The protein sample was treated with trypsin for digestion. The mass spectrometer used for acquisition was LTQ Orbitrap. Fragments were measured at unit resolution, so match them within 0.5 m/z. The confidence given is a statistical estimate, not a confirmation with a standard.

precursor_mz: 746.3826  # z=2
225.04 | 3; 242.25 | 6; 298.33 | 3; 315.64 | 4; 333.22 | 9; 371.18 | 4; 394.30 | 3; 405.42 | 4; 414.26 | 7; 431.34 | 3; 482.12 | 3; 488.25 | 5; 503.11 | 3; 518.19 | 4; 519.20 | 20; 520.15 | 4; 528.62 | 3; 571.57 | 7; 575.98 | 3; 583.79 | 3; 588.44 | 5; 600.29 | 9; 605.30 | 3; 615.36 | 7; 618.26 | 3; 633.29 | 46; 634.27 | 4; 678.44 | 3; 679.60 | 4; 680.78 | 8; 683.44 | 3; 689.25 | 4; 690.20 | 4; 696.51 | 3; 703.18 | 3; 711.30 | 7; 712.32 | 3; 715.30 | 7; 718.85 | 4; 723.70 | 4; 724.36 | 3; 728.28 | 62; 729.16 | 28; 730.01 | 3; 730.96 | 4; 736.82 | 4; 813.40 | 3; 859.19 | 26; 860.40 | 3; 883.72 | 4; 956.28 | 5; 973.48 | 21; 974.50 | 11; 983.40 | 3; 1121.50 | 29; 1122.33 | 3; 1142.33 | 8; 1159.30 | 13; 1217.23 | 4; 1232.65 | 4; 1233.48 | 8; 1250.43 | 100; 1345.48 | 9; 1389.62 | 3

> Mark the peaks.
  333.22 y_2 +WK
  519.20 y_3 +W
  1121.50 y_8
  1250.43 y_9 +E
  242.25 b_2 +IQ
  371.18 b_3 +E
  518.19 b_4 +F
  973.48 b_8
  1159.30 b_9 +W
  1345.48 b_10 +W
  1232.65 y_9-H2O
  1233.48 y_9-NH3
  225.04 b_2-NH3
  728.28 b_6-H2O
  633.29 y_4 or b_5
  859.19 b_7 or y_6
  520.15 y_3 M+1
  729.16 b_6-H2O M+1
  1122.33 y_8 M+1

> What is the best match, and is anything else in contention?
IQEFDILNWWK [high]

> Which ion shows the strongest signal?
The peak at m/z 1250.43 comes from y_9, that is, the last 9 residues (EFDILNWWK), charge 1+.

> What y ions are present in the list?
y2, y3, y8 and y9.